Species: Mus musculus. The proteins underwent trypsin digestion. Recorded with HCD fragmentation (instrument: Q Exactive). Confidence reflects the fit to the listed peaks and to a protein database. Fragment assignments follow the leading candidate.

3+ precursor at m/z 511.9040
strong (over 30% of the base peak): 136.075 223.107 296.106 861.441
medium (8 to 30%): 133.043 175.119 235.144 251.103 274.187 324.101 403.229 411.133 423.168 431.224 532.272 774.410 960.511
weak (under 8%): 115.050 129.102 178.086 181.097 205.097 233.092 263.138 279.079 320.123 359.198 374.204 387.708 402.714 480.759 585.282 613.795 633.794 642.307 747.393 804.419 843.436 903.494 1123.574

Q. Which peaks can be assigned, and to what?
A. 175.119 (y1 +R) | 274.187 (y2 +V) | 403.229 (y3 +E) | 532.272 (y4 +E) | 774.410 (y5 +K[+114.0429]) | 387.708 (y5^2) | 861.441 (y6 +S) | 431.224 (y6^2) | 960.511 (y7 +V) | 480.759 (y7^2) | 1123.574 (y8 +Y) | 642.307 (y9^2 +C[+57.0215]) | 251.103 (b2 +SY) | 411.133 (b3 +C[+57.0215]) | 843.436 (y6-H2O) | 633.794 (y9-NH3^2) | 233.092 (b2-H2O) | 223.107 (a2) | 235.144 (int YV-CO) | 263.138 (int YV) | 296.106 (int YC[+57.0215]-CO) | 324.101 (int YC[+57.0215]) | 423.168 (int C[+57.0215]YV) | 133.043 (immonium C(cam)) | 136.075 (immonium Y)

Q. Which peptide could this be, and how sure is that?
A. SYC[+57.0215]YVSK[+114.0429]EEVR, 99%

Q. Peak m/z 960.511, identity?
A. Ion y7 is the peak at m/z 960.511: the last 7 residues (VSKEEVR), charge 1+.

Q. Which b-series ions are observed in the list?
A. b2 and b3.